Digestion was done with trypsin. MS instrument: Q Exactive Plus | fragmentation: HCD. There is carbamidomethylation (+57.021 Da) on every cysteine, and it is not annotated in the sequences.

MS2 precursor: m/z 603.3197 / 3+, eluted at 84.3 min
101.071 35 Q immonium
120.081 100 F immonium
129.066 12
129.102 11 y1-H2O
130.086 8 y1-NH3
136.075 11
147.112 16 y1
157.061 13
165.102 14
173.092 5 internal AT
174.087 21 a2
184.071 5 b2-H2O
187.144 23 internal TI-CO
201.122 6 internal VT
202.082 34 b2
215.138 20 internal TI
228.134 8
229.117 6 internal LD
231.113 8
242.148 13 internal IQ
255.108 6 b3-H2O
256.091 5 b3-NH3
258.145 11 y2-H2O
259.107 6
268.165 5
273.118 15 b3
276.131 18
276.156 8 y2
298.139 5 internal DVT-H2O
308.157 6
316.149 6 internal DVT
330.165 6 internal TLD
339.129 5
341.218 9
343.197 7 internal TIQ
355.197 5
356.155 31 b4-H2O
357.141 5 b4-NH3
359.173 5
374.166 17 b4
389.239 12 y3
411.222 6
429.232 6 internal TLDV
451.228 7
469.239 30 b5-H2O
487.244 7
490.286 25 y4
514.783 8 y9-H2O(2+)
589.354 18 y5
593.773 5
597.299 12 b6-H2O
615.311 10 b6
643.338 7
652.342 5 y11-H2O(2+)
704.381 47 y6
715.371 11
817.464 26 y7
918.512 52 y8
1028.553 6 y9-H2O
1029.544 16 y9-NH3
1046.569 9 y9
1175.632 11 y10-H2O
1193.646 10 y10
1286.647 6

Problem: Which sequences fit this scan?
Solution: NSATIQFQTLDVTLEK
Probability correct: 0.99
Competing matches: none in contention